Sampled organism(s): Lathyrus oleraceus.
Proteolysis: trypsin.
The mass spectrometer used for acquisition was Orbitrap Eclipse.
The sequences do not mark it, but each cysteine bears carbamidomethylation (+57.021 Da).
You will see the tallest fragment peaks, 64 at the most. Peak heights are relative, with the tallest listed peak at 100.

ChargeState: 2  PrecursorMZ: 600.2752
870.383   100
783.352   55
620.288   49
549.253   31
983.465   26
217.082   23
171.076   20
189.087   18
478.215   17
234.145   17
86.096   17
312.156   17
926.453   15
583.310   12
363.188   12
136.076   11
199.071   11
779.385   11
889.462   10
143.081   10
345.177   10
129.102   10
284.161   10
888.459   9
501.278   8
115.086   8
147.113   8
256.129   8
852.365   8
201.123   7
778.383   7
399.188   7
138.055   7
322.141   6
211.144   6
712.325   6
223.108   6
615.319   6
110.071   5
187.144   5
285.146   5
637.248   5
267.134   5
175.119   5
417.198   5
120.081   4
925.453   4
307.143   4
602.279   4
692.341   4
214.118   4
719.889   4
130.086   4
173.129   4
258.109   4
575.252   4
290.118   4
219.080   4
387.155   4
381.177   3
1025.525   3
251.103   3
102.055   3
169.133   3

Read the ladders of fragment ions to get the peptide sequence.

Given a precursor m/z of 600.2752 and a charge of 2+, the neutral mass equals 1198.536 Da.

y series, C-terminal end first, starting from the mass of water plus a proton (19.018):
y1 147.113: +128.095 = K
y2 234.145: +87.032 = S
y3 363.188: +129.043 = E
y4 478.215: +115.027 = D
y5 549.253: +71.038 = A
y6 620.288: +71.035 = A
y7 783.352: +163.064 = Y
y8 870.383: +87.031 = S
y9 983.465: +113.082 = L/I
From the end of the y ladder to the whole peptide (MH+): 216.08 = a gap that fits D + T, or E + S (order open)

Take a proton (1.007) as the start and read the b series from the N-terminus:
b2 217.082: +216.075 = a gap that fits D + T, or E + S (order open)
b4 417.198: +200.116 = a gap that fits L/I + S, or T + V (order open)

Result: {216.075}LSYAADESK, incomplete where a mass is shown. Leu and Ile weigh the same, so both are written L.

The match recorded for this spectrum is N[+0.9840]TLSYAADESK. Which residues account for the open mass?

216.075 Da is N[+0.9840]T, whose residues add up to 216.075.
Peptide mass: 1198.535 Da (calculated).

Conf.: very strong, 98%
Annotation:
86.096: Imm-L/I
102.055: Imm-E
115.086: int AA-CO
129.102: y1-H2O
130.086: y1-NH3
136.076: Imm-Y
143.081: int AA
147.113: y1
173.129: int LS-CO
189.087: a2
199.071: b2-H2O
201.123: int LS
217.082: b2
223.108: int SY-CO
234.145: y2
251.103: int SY
258.109: int AAD
312.156: b3-H2O
322.141: int SYA
345.177: y3-H2O
363.188: y3
399.188: b4-H2O
417.198: b4
478.215: y4
549.253: y5
602.279: y6-H2O
620.288: y6
783.352: y7
870.383: y8
983.465: y9